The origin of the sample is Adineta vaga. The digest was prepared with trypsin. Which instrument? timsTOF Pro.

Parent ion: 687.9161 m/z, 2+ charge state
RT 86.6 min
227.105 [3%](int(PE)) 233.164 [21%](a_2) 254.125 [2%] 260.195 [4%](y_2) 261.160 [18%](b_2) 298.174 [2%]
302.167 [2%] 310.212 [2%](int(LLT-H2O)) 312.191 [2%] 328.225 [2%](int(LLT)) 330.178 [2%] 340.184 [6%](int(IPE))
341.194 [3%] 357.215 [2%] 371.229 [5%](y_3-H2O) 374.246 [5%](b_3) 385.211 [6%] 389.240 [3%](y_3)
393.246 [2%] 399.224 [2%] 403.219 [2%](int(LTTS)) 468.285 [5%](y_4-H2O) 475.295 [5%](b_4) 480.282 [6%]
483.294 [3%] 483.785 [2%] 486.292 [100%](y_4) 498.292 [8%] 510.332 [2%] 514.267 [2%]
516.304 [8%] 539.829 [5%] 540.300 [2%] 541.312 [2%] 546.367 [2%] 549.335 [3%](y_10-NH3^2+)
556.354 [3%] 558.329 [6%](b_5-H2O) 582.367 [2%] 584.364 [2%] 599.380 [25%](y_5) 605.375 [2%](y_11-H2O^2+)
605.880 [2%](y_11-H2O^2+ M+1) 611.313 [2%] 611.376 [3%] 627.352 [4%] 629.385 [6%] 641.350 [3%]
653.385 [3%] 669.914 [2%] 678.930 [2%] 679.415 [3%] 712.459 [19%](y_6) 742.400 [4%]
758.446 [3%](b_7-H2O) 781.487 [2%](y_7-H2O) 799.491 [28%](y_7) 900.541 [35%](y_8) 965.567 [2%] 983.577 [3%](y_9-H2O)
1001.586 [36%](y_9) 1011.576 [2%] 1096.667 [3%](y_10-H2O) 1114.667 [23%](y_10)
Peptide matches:
  FLLTTSLIPELK, 0.99
Formula: C66H111N13O18
Calculated mass: 1373.8170 Da
Share of listed intensity explained: 78%
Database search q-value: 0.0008
Precursor neutral mass: 1373.818 Da
Order not shown by the fragments: F1-L2, L11-K12